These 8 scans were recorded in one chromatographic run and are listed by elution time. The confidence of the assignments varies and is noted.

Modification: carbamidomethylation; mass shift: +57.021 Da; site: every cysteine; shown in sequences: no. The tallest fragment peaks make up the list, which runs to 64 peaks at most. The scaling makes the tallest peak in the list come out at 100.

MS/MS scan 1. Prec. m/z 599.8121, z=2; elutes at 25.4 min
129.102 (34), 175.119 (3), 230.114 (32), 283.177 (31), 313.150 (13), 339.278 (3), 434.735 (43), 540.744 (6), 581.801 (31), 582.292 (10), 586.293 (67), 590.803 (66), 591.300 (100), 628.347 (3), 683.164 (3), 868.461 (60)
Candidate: QTTPGKPGEQR
Probability: 90%
Modifications: none
Stretches of unproven order: Q1-T2, P4-K6, P7-Q10
Ion assignments: 175.119 is y1, 230.114 is b2, 283.177 is PGK internal, 313.150 is b3-H2O, 434.735 is y8++, 586.293 is y5, 590.803 is precursor-H2O++, 591.300 is precursor-NH3++, 868.461 is y8

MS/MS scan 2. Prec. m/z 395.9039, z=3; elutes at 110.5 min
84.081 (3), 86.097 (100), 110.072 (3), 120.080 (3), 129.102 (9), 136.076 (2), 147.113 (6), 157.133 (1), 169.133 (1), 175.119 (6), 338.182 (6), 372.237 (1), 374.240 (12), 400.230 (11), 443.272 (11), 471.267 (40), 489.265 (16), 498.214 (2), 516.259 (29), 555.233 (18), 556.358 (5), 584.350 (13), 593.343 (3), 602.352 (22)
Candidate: RSGVAILDGGLK
Probability: 99%
Modifications: none
Stretches of unproven order: R1-G3, G9-L11
Ion assignments: 84.081 is imm(K-NH3), 86.097 is imm(L/I), 129.102 is y1-H2O, 147.113 is y1, 372.237 is a4, 374.240 is y4, 400.230 is b4, 443.272 is y9++, 471.267 is b5, 489.265 is y5, 556.358 is a6, 584.350 is b6, 602.352 is y6

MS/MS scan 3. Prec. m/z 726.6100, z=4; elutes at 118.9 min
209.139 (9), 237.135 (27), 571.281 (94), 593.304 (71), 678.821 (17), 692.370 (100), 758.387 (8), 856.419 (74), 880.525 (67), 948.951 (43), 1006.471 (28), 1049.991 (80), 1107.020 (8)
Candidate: HVEVQVLSDGQGNAIHLGDRDCSLQR
Probability: 90%
Modifications: only the fixed ones
Stretches of unproven order: H1-V2, E3-Q5, G10-Q11, G12-I15, H16-R26
Ion assignments: 209.139 is a2, 237.135 is b2, 571.281 is y15+++, 593.304 is b5, 678.821 is y11++, 692.370 is b6, 856.419 is y15++, 948.951 is y17++, 1006.471 is y18++, 1049.991 is y19++

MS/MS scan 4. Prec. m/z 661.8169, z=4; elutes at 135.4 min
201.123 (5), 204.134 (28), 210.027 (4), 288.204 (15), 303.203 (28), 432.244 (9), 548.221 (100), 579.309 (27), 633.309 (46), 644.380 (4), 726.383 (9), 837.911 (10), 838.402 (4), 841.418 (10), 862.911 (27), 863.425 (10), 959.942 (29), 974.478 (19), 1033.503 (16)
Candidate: GIQHHVTM(ox)PSRDALDEDFFEVGK
Probability: 70%
Other possibilities: GIQHHVTM(ox)PSRDALEDDFFEVGK [20%]
More than one peptide fits the precursor and some of the fragments.
Ion assignments (first sequence): 201.123 is VT internal, 204.134 is y2, 303.203 is y3, 432.244 is y4, 579.309 is y5, 726.383 is y6, 837.911 is b15++, 841.418 is y7, 862.911 is y15++, 959.942 is b17++

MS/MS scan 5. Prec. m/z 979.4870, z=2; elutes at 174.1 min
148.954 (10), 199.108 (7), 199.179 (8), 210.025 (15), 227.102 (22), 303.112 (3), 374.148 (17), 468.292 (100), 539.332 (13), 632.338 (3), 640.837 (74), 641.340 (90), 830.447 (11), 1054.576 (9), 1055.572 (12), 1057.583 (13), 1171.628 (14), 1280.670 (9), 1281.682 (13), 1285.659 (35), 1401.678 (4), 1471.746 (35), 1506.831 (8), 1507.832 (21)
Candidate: GMNALWNNGGIQYAPPVR
Probability: 99%
Modifications: none
Stretches of unproven order: G1-N3, G9-I11, Q12-Y13, P15-R18
Ion assignments: 303.112 is b3, 374.148 is b4, 468.292 is y4, 539.332 is y5, 830.447 is y7, 1057.583 is y10, 1171.628 is y11, 1285.659 is y12, 1471.746 is y13

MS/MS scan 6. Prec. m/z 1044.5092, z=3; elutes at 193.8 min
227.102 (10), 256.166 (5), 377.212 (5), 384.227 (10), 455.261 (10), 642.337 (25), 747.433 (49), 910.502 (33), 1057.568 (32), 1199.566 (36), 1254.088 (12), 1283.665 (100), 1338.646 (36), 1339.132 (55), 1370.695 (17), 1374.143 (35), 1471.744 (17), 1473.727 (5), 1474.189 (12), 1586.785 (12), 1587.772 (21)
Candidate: ALAQAGLDYYNHNLDTSPEFYGSIITTR via the M+1 peak
Probability: 85%
Modifications: none
Stretches of unproven order: A1-A3, G6-L14, P18-E19, G22-I25, T26-R28
Ion assignments: 227.102 is PE internal, 256.166 is b3, 377.212 is y3, 384.227 is b4, 455.261 is b5, 642.337 is y11++, 747.433 is y7, 910.502 is y8, 1057.568 is y9, 1283.665 is y11, 1338.646 is y23++, 1370.695 is y12, 1374.143 is y24++, 1471.744 is y13, 1586.785 is y14

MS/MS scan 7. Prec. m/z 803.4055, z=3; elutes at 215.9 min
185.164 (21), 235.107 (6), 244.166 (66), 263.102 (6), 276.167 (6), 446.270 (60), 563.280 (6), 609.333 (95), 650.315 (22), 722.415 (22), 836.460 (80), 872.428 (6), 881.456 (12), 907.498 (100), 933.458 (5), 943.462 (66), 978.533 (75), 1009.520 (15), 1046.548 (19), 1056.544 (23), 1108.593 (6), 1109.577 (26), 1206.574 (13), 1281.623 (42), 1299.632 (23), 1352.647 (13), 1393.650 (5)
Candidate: VKGEWNSAAIAGDMAANLYGLTR
Probability: 99%
Modifications: none
Stretches of unproven order: V1-A8, G12-D13, G20-L21, T22-R23
Ion assignments: 276.167 is y2, 446.270 is y4, 609.333 is y5, 650.315 is b13++, 722.415 is y6, 836.460 is y7, 872.428 is b8, 907.498 is y8, 943.462 is b9, 978.533 is y9, 1056.544 is b10, 1109.577 is y10, 1206.574 is y11-H2O, 1281.623 is y12, 1299.632 is b13, 1352.647 is y13

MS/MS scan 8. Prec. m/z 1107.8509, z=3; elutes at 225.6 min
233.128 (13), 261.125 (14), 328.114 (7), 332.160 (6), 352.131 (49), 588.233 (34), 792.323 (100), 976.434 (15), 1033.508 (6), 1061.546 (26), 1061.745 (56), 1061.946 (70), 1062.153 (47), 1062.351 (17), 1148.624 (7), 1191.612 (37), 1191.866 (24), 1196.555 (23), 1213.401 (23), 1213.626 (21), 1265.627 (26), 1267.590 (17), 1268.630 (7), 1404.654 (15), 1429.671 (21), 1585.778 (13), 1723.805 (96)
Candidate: ILLLNSHVEETDEDDPYAAYKIPDDLM(ox)W
Probability: 90%
Modifications: oxidation on M27
Stretches of unproven order: I1-E10, T11-D15, P16-A18, K21-I22, P23-L26, M27-W28
Ion assignments: 233.128 is PY-CO internal, 261.125 is PY internal, 328.114 is DDP internal, 332.160 is PYA internal, 352.131 is y2, 588.233 is PDDLM(ox) internal, 792.323 is y6, 1033.508 is y8, 1148.624 is b10, 1196.555 is y9, 1265.627 is b22++, 1267.590 is y10, 1723.805 is b15

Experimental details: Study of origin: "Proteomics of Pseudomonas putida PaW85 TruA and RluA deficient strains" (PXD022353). The sample was sourced from Pseudomonas putida KT2440. Experimental condition: strain: PaW85 (KT2440 isogenic); material: whole cells; genotype: truA deletion; medium: M9 glucose + casamino acids; time: mid-log phase. The proteins were cleaved with trypsin. Mass spectrometer used: LTQ Orbitrap XL.